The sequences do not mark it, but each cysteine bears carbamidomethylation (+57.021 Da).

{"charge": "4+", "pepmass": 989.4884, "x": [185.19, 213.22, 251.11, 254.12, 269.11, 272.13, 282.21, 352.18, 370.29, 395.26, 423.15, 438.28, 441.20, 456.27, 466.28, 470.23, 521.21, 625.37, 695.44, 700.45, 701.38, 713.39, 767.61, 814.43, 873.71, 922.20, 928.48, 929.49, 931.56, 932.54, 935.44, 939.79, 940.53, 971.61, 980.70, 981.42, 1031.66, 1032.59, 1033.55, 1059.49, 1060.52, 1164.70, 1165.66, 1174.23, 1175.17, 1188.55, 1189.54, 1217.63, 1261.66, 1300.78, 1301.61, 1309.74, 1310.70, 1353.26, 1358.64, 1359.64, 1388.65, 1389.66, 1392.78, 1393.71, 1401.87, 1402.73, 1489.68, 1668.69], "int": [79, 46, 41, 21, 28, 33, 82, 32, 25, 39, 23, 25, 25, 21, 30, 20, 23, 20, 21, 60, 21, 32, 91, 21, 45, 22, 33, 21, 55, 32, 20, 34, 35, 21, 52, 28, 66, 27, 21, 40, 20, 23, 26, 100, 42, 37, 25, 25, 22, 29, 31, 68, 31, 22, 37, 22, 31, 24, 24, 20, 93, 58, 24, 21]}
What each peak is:
282.21  y2 +PR[Label:13C(6)15N(4)]
395.26  y3 +I
466.28  y4 +A
700.45  y6 +PH
814.43  y7 +N
928.48  y8 +N
1059.49  y9 +M
1188.55  y10 +E
1301.61  y11 +L
1388.65  y12 +S
1489.68  y13 +T
1031.66  y19(2+)
1174.23  y22(2+) +PTS
1217.63  y23(2+) +S
1309.74  y25(2+) +PS
873.71  y25(3+)
1353.26  y26(2+) +S
1401.87  y27(2+) +P
213.22  b2 +IV
456.27  b5 +VGS
713.39  b8 +SVA
981.42  b11 +PGN
1300.78  y25-18(2+)
1392.78  y27-18(2+)
438.28  b5-18
695.44  b8-18
185.19  y1 or a2
701.38  y6 M+1
929.49  y8 M+1
1060.52  y9 M+1
1189.54  y10 M+1
1389.66  y12 M+1
Likeliest peptide: IVVGSSVAPGNTAPSPSSPTSPTSDATTSLEMNNPHAIPR[Label:13C(6)15N(4)]
Estimated confidence: high
Mods: a heavy SILAC label on R40
Precursor mass error: -1.5 ppm
Intensity explained: 56%
Backbone bonds with an ion: 21 of 39
Organism: Homo sapiens
Residues the ladder does not order: I1-V2, V3-S5, S6-A8, P9-N11, T12-A13, P16-S17, P19-S21, P22-T27, P35-H36, P39-R40

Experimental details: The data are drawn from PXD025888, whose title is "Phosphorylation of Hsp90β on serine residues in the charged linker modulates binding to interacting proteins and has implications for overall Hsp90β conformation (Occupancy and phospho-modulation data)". The sample originates from Homo sapiens. Analysis was carried out on Orbitrap Fusion. Low-resolution MS/MS; allow 0.5 m/z on fragment masses.